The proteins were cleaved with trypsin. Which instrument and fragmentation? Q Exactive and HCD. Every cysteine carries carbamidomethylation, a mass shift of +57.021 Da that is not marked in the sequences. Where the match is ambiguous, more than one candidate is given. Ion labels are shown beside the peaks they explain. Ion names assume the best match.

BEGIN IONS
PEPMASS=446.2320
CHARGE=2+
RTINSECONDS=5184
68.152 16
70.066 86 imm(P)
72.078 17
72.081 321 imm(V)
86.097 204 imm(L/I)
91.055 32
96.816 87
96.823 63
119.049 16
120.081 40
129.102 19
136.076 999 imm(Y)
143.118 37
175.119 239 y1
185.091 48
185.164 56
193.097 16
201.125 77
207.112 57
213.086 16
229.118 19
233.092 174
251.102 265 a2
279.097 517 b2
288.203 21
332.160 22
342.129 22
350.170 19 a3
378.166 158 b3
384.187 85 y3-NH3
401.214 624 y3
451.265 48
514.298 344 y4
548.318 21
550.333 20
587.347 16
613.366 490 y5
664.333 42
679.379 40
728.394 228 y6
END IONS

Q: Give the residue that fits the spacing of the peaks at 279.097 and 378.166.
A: The interval measures 99.069 and matches valine (V), residue mass 99.068.

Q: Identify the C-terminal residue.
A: Arginine [R].

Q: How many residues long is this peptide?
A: Length: 7 residues.

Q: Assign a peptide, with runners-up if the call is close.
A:
1. YDVLPER, firm, 99%

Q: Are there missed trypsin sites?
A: Zero missed sites.